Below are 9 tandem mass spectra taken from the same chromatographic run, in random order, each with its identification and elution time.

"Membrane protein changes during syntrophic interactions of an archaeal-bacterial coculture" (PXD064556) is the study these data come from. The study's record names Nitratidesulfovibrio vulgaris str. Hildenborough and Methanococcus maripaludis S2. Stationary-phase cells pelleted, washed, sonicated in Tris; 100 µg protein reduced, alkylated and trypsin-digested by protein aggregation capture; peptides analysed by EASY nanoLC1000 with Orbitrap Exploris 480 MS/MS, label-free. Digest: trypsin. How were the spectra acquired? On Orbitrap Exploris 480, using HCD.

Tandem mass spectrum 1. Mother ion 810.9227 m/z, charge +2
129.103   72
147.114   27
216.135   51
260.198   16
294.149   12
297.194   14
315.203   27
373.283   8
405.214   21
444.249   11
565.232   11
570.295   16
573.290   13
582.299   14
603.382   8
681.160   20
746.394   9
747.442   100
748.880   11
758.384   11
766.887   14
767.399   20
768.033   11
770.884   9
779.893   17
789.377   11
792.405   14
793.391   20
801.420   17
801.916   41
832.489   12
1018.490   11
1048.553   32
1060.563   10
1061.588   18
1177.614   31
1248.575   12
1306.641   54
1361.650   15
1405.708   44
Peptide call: SKVEESETQTEILK - secure
Peak assignments:
y1-H2O: 129.103
y1: 147.114
b2: 216.135
y2: 260.198
b3-H2O: 297.194
b3: 315.203
y3: 373.283
b4: 444.249
b5: 573.290
y5: 603.382
y13²⁺: 767.399
b7: 789.377
precursor-H2O²⁺: 801.916
y7: 832.489
y9: 1048.553
y10: 1177.614
b11: 1248.575
y11: 1306.641
b12: 1361.650
y12: 1405.708
Retention time: 14.6 min

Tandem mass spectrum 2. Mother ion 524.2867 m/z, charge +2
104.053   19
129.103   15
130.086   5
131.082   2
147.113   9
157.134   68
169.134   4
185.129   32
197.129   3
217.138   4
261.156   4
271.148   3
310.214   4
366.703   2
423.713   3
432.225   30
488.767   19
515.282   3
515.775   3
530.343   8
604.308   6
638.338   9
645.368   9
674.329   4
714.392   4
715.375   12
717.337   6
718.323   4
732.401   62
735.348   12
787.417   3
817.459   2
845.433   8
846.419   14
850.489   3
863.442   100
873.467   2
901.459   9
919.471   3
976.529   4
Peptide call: ALMSDRLNK - secure
Peak assignments:
immonium M: 104.053
y1-H2O: 129.103
y1-NH3: 130.086
y1: 147.113
a2: 157.134
b2: 185.129
y2: 261.156
y6²⁺: 366.703
y7-NH3²⁺: 423.713
y7²⁺: 432.225
y8²⁺: 488.767
precursor-H2O²⁺: 515.282
precursor-NH3²⁺: 515.775
y4: 530.343
y5: 645.368
b6: 674.329
y6-H2O: 714.392
y6-NH3: 715.375
y6: 732.401
b7: 787.417
y7-H2O: 845.433
y7-NH3: 846.419
y7: 863.442
a8: 873.467
b8: 901.459
y8: 976.529
Retention time: 12.6 min

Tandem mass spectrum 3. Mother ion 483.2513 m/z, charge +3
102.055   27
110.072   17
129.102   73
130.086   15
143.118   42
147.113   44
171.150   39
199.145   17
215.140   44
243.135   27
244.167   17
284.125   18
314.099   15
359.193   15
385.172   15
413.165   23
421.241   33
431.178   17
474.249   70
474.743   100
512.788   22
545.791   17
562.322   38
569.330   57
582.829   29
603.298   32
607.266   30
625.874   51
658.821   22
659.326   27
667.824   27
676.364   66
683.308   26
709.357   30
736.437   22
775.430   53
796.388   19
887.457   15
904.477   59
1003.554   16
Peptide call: IEDSVEVNGETKK - secure
Peak assignments:
immonium E: 102.055
y1-H2O: 129.102
y1-NH3: 130.086
y1: 147.113
a2: 215.140
b2: 243.135
int(ETK): 359.193
int(EDSV): 431.178
y10²⁺: 545.791
y5: 562.322
y11²⁺: 603.298
y12-H2O²⁺: 658.821
y6-NH3: 659.326
y12²⁺: 667.824
y6: 676.364
y7: 775.430
y8-NH3: 887.457
y8: 904.477
y9: 1003.554
Retention time: 10.5 min

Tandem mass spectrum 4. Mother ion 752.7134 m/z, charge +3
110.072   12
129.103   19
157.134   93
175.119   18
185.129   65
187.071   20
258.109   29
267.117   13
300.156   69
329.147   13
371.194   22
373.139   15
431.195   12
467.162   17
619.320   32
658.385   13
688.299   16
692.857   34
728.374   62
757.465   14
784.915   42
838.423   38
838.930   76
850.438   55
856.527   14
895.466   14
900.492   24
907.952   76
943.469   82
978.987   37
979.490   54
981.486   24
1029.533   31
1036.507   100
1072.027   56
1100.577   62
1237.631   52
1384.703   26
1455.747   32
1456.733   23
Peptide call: LADAADMIAFHAESSKYLFR - secure
Peak assignments:
immonium H: 110.072
a2: 157.134
y1: 175.119
b2: 185.129
int(AD): 187.071
int(ADA): 258.109
b3: 300.156
int(ADAA): 329.147
b4: 371.194
int(DAAD): 373.139
int(ADMI): 431.195
y10²⁺: 619.320
b7: 688.299
y11²⁺: 692.857
y12²⁺: 728.374
y13²⁺: 784.915
y14²⁺: 850.438
y7: 900.492
y15²⁺: 907.952
y16²⁺: 943.469
y17²⁺: 978.987
y17²⁺ 13C: 979.490
y8: 1029.533
y18²⁺: 1036.507
y19²⁺: 1072.027
y9: 1100.577
y10: 1237.631
y11: 1384.703
y12: 1455.747
Retention time: 34.0 min

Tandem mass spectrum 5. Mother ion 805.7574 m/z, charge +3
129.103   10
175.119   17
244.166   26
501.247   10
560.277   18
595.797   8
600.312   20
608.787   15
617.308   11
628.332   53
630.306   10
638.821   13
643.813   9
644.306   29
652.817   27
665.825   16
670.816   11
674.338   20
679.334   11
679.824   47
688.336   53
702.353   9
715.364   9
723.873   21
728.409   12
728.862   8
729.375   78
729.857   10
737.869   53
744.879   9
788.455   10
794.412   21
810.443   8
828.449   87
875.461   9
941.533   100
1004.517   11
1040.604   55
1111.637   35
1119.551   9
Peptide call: ADGTRVKFEDNAAVIVTPEGTPK - secure
Peak assignments:
y1-H2O: 129.103
y2: 244.166
b5: 501.247
b10²⁺: 560.277
b6: 600.312
b11-NH3²⁺: 608.787
y6: 628.332
b12-H2O²⁺: 643.813
b12-NH3²⁺: 644.306
b12²⁺: 652.817
b13-H2O²⁺: 679.334
b13-NH3²⁺: 679.824
b13²⁺: 688.336
b7: 728.409
b14-H2O²⁺: 728.862
y7: 729.375
b14²⁺: 737.869
b15²⁺: 794.412
y8-H2O: 810.443
y8: 828.449
y9: 941.533
b9: 1004.517
y10: 1040.604
y11: 1111.637
b10: 1119.551
Retention time: 23.1 min

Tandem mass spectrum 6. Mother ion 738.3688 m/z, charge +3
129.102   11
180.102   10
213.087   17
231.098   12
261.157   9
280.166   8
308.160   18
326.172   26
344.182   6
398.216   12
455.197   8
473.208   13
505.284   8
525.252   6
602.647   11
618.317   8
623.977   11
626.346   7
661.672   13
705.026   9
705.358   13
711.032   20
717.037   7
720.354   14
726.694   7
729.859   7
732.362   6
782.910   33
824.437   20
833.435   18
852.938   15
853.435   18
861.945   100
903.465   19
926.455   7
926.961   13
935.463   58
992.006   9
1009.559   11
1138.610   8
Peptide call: ETIM[Oxidation]GTSPEIEGKSPNKHNK - secure
Peak assignments:
y1-H2O: 129.102
b2-H2O: 213.087
b2: 231.098
y2: 261.157
b3-H2O: 326.172
b3: 344.182
y3: 398.216
b4-H2O: 473.208
y9²⁺: 505.284
y17³⁺: 623.977
y11²⁺: 626.346
y18³⁺: 661.672
precursor-CH4SO³⁺: 717.037
precursor-H2O³⁺: 732.362
y14²⁺: 782.910
y7: 824.437
y15²⁺: 833.435
y16-H2O²⁺: 852.938
y16-NH3²⁺: 853.435
y16²⁺: 861.945
y17-CH4SO²⁺: 903.465
y17-H2O²⁺: 926.455
y17-H2O²⁺ 13C: 926.961
y17²⁺: 935.463
y18²⁺: 992.006
y9: 1009.559
y10: 1138.610
Retention time: 9.0 min

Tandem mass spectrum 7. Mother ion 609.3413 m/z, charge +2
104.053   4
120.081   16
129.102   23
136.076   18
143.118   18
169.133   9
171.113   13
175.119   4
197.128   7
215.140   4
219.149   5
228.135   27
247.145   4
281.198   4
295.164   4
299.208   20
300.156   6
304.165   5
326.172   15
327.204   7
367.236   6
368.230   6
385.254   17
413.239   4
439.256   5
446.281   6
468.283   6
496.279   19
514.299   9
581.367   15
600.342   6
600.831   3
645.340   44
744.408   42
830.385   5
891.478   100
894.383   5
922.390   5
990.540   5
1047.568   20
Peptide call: GLGVFVMEPLR - secure
Peak assignments:
immonium M: 104.053
immonium F: 120.081
a2: 143.118
b2: 171.113
y1: 175.119
int(VF-CO): 219.149
b3: 228.135
int(VF): 247.145
a4: 299.208
int(GVF): 304.165
b4: 327.204
y3-NH3: 368.230
y3: 385.254
y4: 514.299
precursor-NH3²⁺: 600.831
y5: 645.340
y6: 744.408
y7: 891.478
y8: 990.540
y9: 1047.568
Retention time: 37.9 min

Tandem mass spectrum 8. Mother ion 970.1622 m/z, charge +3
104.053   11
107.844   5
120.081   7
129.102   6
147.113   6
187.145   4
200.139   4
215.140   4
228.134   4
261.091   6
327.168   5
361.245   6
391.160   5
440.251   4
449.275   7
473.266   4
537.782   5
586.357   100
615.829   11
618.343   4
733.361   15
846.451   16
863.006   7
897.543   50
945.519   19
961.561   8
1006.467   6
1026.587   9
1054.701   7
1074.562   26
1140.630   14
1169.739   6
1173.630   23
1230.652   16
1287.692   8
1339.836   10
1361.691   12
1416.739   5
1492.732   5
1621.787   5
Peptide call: ARNIYDIVEVGMMEFNEPTIPQTIK - secure
Peak assignments:
immonium M: 104.053
immonium F: 120.081
y1-H2O: 129.102
y1: 147.113
int(TI-CO): 187.145
int(NI-CO): 200.139
int(TI): 215.140
int(NI): 228.134
int(ME): 261.091
int(PQT): 327.168
y3: 361.245
int(EFN): 391.160
int(TIPQ): 440.251
y8²⁺: 449.275
b8²⁺: 473.266
b9²⁺: 537.782
y5: 586.357
b11²⁺: 615.829
b5: 618.343
b6: 733.361
b7: 846.451
y8: 897.543
b8: 945.519
b17²⁺: 1006.467
y9: 1026.587
b9: 1074.562
y10: 1140.630
b10: 1173.630
b11: 1230.652
y11: 1287.692
b12: 1361.691
y12: 1416.739
b13: 1492.732
b14: 1621.787
Retention time: 47.3 min

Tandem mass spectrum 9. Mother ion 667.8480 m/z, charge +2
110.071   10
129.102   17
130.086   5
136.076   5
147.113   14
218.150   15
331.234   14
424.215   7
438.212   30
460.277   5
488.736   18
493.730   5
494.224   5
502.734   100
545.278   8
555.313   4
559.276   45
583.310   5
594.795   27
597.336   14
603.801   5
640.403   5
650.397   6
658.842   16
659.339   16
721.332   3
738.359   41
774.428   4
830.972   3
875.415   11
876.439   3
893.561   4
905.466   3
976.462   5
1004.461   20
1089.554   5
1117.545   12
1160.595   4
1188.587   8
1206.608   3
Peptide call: RVGYFDHELAK - secure
Peak assignments:
immonium H: 110.071
y1-H2O: 129.102
y1-NH3: 130.086
immonium Y: 136.076
y1: 147.113
y2: 218.150
y3: 331.234
b7²⁺: 438.212
y4: 460.277
b8-H2O²⁺: 493.730
b8-NH3²⁺: 494.224
b8²⁺: 502.734
b9²⁺: 559.276
b10²⁺: 594.795
y5: 597.336
precursor-H2O²⁺: 658.842
precursor-NH3²⁺: 659.339
b6-NH3: 721.332
b6: 738.359
b7: 875.415
a8: 976.462
b8: 1004.461
a9: 1089.554
b9: 1117.545
b10: 1188.587
Retention time: 15.8 min